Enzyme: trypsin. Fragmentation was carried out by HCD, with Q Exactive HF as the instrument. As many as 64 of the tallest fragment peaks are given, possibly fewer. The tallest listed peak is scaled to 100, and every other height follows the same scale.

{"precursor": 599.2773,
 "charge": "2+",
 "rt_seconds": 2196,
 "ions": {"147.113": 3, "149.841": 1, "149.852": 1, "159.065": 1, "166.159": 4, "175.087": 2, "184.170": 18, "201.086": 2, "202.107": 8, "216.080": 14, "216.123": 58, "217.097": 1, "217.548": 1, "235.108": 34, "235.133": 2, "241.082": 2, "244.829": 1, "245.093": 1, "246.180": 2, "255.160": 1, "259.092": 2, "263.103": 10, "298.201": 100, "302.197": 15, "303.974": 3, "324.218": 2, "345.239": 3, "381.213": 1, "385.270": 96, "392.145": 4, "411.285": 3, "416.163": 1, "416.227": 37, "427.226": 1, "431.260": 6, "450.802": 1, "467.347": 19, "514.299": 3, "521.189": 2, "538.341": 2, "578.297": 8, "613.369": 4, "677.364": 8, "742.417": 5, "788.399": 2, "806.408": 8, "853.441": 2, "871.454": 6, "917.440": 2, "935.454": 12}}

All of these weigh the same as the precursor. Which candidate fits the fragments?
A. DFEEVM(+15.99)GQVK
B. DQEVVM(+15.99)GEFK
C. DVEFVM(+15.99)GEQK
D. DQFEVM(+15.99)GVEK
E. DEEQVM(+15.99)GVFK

DFEEVM(+15.99)GQVK, option A. b and y ions matched: 10 for A, 1 for B, 1 for C, 1 for D and 1 for E.

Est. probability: 0.99
Fragment matches: 147.113: y1; 235.108: a2; 245.093: b2-H2O; 246.180: y2; 263.103: b2; 392.145: b3; 431.260: y4; 514.299: y5-CH4SO; 521.189: b4; 578.297: y5; 613.369: y6-CH4SO; 677.364: y6; 788.399: y7-H2O; 806.408: y7; 871.454: y8-CH4SO; 917.440: y8-H2O; 935.454: y8